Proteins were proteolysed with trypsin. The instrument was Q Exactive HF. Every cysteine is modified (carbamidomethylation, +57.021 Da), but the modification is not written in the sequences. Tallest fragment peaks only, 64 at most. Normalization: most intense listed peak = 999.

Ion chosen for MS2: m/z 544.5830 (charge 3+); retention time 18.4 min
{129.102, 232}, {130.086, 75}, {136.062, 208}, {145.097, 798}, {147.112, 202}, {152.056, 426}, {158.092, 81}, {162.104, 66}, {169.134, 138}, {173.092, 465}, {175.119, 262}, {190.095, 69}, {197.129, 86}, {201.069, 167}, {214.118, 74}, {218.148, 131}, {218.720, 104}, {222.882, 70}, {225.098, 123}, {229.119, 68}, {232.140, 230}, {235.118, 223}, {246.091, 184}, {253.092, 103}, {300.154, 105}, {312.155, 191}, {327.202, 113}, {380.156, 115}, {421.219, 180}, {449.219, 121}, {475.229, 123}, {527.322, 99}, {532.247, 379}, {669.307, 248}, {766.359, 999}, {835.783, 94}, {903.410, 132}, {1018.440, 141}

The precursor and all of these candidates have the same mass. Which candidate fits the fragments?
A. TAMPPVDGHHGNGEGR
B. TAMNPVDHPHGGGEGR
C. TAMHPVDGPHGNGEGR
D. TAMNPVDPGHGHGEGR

Select B (TAMNPVDHPHGGGEGR). Ion types: b and y; matched: 4 for A, 9 for B, 4 for C and 5 for D.

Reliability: 99%
Assigned peaks: a2 145.097; y1-NH3 158.092; internal PV-CO 169.134; b2 173.092; y1 175.119; internal PV 197.129; internal DH-CO 225.098; y2 232.140; internal HP 235.118; internal MN 246.091; internal DH 253.092; internal PVD 312.155; y5 475.229; y6 532.247; y7 669.307; y8 766.359; y9 903.410; y10 1018.440